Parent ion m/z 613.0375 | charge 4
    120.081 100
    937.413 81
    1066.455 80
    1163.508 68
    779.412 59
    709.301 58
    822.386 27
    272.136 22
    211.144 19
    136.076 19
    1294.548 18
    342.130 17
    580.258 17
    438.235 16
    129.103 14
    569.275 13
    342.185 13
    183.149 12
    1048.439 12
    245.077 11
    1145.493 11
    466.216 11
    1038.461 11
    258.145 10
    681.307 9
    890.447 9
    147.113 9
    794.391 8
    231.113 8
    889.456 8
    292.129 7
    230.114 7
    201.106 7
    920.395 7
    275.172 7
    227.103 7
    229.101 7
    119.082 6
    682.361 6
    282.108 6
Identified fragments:
mz,ion
147.113,y1 +K
275.172,y2 +Q
438.235,y3 +Y
569.275,y4 +M
682.361,y5 +L
779.412,y6 +P
272.136,b2 +RN[Deamidated]
466.216,b4 +GH
580.258,b5 +N
709.301,b6 +E
822.386,b7 +I
937.413,b8 +D
1066.455,b9 +E
1163.508,b10 +P
1294.548,b11 +M
129.103,y1-H2O
258.145,y2-NH3
890.447,y7-NH3
1048.439,b9-H2O
1145.493,b10-H2O
681.307,a6
794.391,a7
1038.461,a9
183.149,internal PL-CO
201.106,internal PM-CO
211.144,internal PL
227.103,internal EP
229.101,internal PM
230.114,internal TQ
245.077,internal DE
292.129,internal YQ
342.130,internal DEP
342.185,internal PLM
120.081,Imm-F
136.076,Imm-Y
Suggested sequence: RN[Deamidated]GHNEIDEPMFTQPLMYQK 0.98
Mods: deamidation on N2; Mass error: +0.3 ppm; Share of listed intensity explained: 96%; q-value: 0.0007; Precursor neutral mass: 2448.121 Da; Residues the ladder does not order: R1-N2, G3-H4, F12-Q14

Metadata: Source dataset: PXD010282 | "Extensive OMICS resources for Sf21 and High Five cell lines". The study's record names Spodoptera frugiperda and Trichoplusia ni. Sample details: strain: Sf21; material: cells; extract: tryptic peptides, high pH reversed-phase prefractionated; method: MaxQuant Andromeda peak list, HCD FTMS. The digesting enzyme was trypsin. Fragment m/z values are singly charged equivalents where a charge could be assigned, and as recorded otherwise.